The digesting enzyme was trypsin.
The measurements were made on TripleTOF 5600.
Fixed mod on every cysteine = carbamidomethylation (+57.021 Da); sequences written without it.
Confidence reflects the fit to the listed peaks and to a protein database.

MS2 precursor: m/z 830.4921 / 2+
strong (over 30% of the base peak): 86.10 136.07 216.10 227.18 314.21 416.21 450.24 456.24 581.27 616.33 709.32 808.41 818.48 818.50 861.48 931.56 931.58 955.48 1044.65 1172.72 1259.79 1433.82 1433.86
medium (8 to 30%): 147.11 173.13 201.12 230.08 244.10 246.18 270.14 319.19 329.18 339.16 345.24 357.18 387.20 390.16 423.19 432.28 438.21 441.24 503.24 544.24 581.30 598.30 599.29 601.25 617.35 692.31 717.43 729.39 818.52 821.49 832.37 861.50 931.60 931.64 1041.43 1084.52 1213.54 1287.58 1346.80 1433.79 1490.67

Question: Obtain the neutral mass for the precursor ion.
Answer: The calculation (m/z − 1.00728) × 2 returns 1658.970 Da.

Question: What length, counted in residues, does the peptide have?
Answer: 16 residues in total.

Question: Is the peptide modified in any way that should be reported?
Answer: The answer is no.

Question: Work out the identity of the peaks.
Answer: 227.18 (b2), 86.10 (immonium L/I), 1172.72 (y11), 1433.82 (y14), 1044.65 (y10), 818.50 (y8), 314.21 (b3), 931.58 (y9), 616.33 (b6), 432.28 (y4), 390.16 (internal SSSQ), 1346.80 (y13), 821.49 (precursor-H2O++), 147.11 (y1)

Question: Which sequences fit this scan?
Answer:
* LLSSSQIITSVVSVVK | 0.99